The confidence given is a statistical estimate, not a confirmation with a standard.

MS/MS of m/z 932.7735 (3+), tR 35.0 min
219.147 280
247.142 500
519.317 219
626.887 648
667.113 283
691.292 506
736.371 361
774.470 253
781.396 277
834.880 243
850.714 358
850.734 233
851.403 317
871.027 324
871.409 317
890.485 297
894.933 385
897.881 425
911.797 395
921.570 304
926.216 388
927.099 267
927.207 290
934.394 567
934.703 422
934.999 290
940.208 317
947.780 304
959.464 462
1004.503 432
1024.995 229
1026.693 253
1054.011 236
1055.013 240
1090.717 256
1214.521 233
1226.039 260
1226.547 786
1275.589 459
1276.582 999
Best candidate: FVVDDDGFIEDRYIDINEVHEEK 0.60
Neutral mass: 2795.299 Da
Ions assigned: 219.147 = a2 | 247.142 = b2 | 691.292 = b6 | 894.933 = y14++ | 927.099 = p-NH3+++ | 1024.995 = y16++ | 1226.039 = y20++ | 1275.589 = y21++

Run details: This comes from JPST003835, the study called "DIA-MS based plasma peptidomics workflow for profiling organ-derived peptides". The sample was taken from Mus musculus. Recorded for this sample: material: kidney; extract: endogenous peptide extract. No enzymatic digestion preceded the measurement of these peptides. The peptides were measured on timsTOF HT.